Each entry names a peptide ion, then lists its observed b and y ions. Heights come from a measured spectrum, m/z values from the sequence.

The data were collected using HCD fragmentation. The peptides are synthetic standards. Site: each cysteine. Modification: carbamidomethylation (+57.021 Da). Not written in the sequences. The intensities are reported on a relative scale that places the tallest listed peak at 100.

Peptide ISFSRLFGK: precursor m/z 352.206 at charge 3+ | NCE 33
147.113 50 y1
201.123 10 b2
204.134 56 y2
296.166 5 b5(2+)
351.203 19 y3
354.214 9 y6(2+)
427.748 31 y7(2+)
464.287 11 y4
471.264 28 y8(2+)
591.325 21 b5
620.388 9 y5
707.420 100 y6
854.488 19 y7

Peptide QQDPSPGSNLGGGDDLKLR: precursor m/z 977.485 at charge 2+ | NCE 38
175.119 32 y1
257.124 11 b2
288.203 13 y2
372.151 9 b3
416.298 10 y3
529.382 70 y4
622.833 3 y12(2+)
644.409 49 y5
651.344 4 y13(2+)
699.870 69 y14(2+)
743.386 10 y15(2+)
759.436 6 y6
791.913 11 y16(2+)
816.457 11 y7
873.479 25 y8
913.456 7 y18(2+)
930.500 100 y9
1043.584 39 y10
1157.627 19 y11
1244.659 13 y12
1301.681 21 y13
1398.734 60 y14
1485.766 9 y15
1582.818 28 y16

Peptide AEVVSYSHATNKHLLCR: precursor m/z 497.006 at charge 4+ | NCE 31
175.119 16 y1
201.087 79 b2
300.155 12 b3
349.692 27 y5(2+)
417.224 4 y10(3+)
437.209 4 b8(2+)
446.235 16 y11(3+)
448.234 13 y3
500.589 23 y12(3+)
521.285 10 y8(2+)
529.600 63 y13(3+)
556.803 12 y9(2+)
561.318 24 y4
562.623 62 y14(3+)
595.646 34 y15(3+)
604.302 8 b16(3+)
625.333 22 y10(2+)
668.849 38 y11(2+)
698.377 15 y5
750.380 22 y12(2+)
793.896 100 y13(2+)
843.431 23 y14(2+)
1112.599 4 y9

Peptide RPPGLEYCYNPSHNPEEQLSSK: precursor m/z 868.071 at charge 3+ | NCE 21
147.113 5 y1
234.145 10 y2
254.161 9 b2
321.177 14 y3
434.261 6 y4
562.320 7 y5
584.783 20 y10(2+)
625.785 15 b10(2+)
676.826 51 y12(2+)
717.827 7 b12(2+)
733.847 10 y13(2+)
786.357 38 b13(2+)
813.425 6 b7
843.378 100 b14(2+)
917.457 56 y8
956.426 9 b16(2+)
1020.947 17 b17(2+)
1031.500 29 y9
1084.976 14 b18(2+)
1136.519 11 b9
1141.518 20 b19(2+)
1168.559 13 y10
1185.034 11 b20(2+)
1223.553 13 y21(2+)
1228.550 9 b21(2+)
1250.562 24 b10
1352.644 15 y12
1434.647 11 b12

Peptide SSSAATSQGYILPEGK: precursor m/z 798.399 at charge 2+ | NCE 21
147.113 4 y1
204.134 10 y2
333.140 8 b4
404.178 7 b5
430.230 100 y4
505.225 8 b6
543.314 27 y5
711.367 8 y14(2+)
876.483 21 y8
1004.541 12 y9
1053.485 11 b11
1091.573 17 y10
1166.569 24 b12
1192.621 18 y11
1263.658 15 y12

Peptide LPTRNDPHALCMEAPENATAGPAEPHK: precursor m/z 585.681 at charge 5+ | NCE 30
147.113 6 y1
211.144 1 b2
284.172 7 y2
339.682 27 y6(2+)
349.185 1 b6(2+)
368.193 22 y7(2+)
381.224 48 y3
403.711 6 y8(2+)
425.880 12 b11(3+)
440.218 37 y13(3+)
454.235 4 y9(2+)
463.897 3 y14(3+)
466.241 10 b8(2+)
489.754 3 y10(2+)
501.759 26 b9(2+)
510.267 8 y4
512.575 2 b13(3+)
546.775 6 y11(2+)
558.301 27 b10(2+)
581.304 16 y5
611.297 4 y12(2+)
638.317 94 b11(2+)
659.823 60 y13(2+)
678.357 35 y6
695.341 15 y14(2+)
697.363 100 b6
703.837 37 b12(2+)
735.378 47 y7
759.863 3 y15(2+)
768.358 74 b13(2+)
803.877 37 b14(2+)
806.416 32 y8
907.463 22 y9
916.925 2 b16(2+)
931.474 6 b8
978.500 6 y10
1002.512 6 b9
1092.543 10 y11
1115.596 6 b10
1221.586 1 y12

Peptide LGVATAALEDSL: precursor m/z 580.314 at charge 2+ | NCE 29
132.102 95 y1
171.113 14 b2
219.134 100 y2
270.181 32 b3
334.161 22 y3
341.218 22 b4
442.266 12 b5
463.203 23 y4
513.303 26 b6
576.288 30 y5
584.340 61 b7
647.325 11 y6
697.424 28 b8
718.362 5 y7
826.467 13 b9
941.494 26 b10
1028.526 14 b11

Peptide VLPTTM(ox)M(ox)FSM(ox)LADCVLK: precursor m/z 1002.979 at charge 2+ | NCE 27
147.113 3 y1
213.160 2 b2
260.197 3 y2
359.265 1 y3
519.296 3 y4
634.323 3 y5
705.360 3 y6
747.329 2 y12(2+)
797.853 3 y13(2+)
806.379 1 b7
818.444 2 y7
896.903 100 y15(2+)
953.445 4 y16(2+)
953.447 4 b8
965.479 1 y8
1052.511 5 y9
1199.580 3 y10
1346.615 3 y11
1493.651 1 y12
1594.698 1 y13
1792.799 2 y15

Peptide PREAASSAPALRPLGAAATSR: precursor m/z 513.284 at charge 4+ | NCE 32
175.119 2 y1
217.622 1 y4(2+)
227.624 1 b4(2+)
253.140 1 y5(2+)
254.161 1 b2
262.151 1 y2
263.143 3 b5(2+)
288.659 1 y6(2+)
306.659 2 b6(2+)
350.175 2 b7(2+)
363.199 4 y3
383.204 1 b3
385.693 1 b8(2+)
422.238 1 y9(2+)
427.586 42 y13(3+)
434.236 5 y4
451.265 1 y14(3+)
454.241 2 b4
492.276 1 b15(3+)
500.288 2 y10(2+)
505.273 3 y5
525.278 5 b5
526.280 1 b11(2+)
556.830 12 y11(2+)
576.310 1 y6
592.349 20 y12(2+)
604.331 1 b12(2+)
612.310 4 b6
640.875 100 y13(2+)
676.394 3 y14(2+)
699.342 10 b7
719.910 2 y15(2+)
737.910 1 b15(2+)
763.426 1 y16(2+)
770.379 10 b8
773.428 1 b16(2+)
808.947 1 b17(2+)
843.468 2 y9
844.466 1 b18(2+)

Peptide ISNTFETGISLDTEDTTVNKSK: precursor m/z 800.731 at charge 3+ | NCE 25
147.113 15 y1
201.123 45 b2
234.145 15 y2
315.166 17 b3
416.214 22 b4
476.283 25 y4
563.282 11 b5
575.351 11 y5
676.399 17 y6
719.357 33 y13(2+)
777.446 27 y7
804.410 61 y15(2+)
854.934 94 y16(2+)
892.473 11 y8
919.455 100 y17(2+)
963.478 14 b9
992.989 95 y18(2+)
1021.516 19 y9
1043.513 31 y19(2+)
1100.534 45 y20(2+)
1122.564 22 y10
1144.050 70 y21(2+)
1237.591 40 y11
1350.675 17 y12
1437.707 49 y13

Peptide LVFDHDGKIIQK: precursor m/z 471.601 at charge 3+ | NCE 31
147.113 28 y1
213.160 20 b2
275.171 10 y2
343.732 4 y6(2+)
388.255 8 y3
469.775 45 y8(2+)
501.340 3 y4
527.288 24 y9(2+)
600.822 100 y10(2+)
650.356 40 y11(2+)
686.456 11 y6
801.483 11 y7
912.457 3 b8
938.542 4 y8
1025.542 4 b9
1053.569 4 y9

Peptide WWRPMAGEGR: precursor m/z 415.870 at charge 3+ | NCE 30
175.119 15 y1
232.140 29 y2
245.124 1 y5(2+)
359.171 8 y7(2+)
361.183 4 y3
418.204 20 y4
437.222 29 y8(2+)
489.242 19 y5
529.267 3 b3
530.261 100 y9(2+)
620.282 6 y6
717.335 36 y7
885.419 1 b7